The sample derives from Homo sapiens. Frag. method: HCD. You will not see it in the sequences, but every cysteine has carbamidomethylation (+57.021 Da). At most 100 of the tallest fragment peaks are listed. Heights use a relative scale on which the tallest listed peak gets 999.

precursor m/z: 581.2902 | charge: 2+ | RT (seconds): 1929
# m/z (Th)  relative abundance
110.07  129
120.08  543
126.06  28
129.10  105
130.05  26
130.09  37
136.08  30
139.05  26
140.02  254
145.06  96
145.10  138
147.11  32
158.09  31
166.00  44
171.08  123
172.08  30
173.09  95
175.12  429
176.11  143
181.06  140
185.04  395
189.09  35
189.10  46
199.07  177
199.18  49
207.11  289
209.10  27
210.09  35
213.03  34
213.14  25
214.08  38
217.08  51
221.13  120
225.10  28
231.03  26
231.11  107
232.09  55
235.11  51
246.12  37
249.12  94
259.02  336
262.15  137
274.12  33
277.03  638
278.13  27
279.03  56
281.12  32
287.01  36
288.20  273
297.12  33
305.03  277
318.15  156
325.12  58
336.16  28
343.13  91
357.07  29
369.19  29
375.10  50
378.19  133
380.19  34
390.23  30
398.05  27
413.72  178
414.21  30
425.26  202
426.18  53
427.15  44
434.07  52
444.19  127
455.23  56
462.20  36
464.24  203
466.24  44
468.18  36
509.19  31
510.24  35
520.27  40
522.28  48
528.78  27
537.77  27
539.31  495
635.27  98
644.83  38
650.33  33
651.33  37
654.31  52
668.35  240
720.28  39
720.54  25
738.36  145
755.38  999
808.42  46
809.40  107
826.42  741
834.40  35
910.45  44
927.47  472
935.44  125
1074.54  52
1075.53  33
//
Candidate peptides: {"SFTASENHLR": "near certain"}
Formula: C49H76N16O17
Precursor mass error: +7.2 ppm
Matched intensity: 60%
Bond coverage: 9 of 9
Taxon: Homo sapiens
Residues whose order the peaks leave open: none
Fragment ions: immonium H 110.07, immonium F 120.08, int TA-CO 145.10, y(1)-NH3 158.09, int TA 173.09, y(1) 175.12, int SE-CO 189.09, int SE-H2O 199.07, a(2) 207.11, int SE 217.08, int FT-CO 221.13, int FT-H2O 231.11, b(2) 235.11, int FT 249.12, y(2) 288.20, b(3)-H2O 318.15, b(3) 336.16, y(6)-H2O^2+ 369.19, y(6)^2+ 378.19, y(7)^2+ 413.72, y(3) 425.26, y(8)-H2O^2+ 455.23, y(8)^2+ 464.24, int SENH 468.18, y(4)-NH3 522.28, y(9)^2+ 537.77, y(4) 539.31, y(5)-NH3 651.33, y(5) 668.35, b(7)-NH3 720.28, y(6)-NH3 738.36, y(6) 755.38, y(7)-H2O 808.42, y(7)-NH3 809.40, y(7) 826.42, y(8)-NH3 910.45, y(8) 927.47, y(9) 1074.54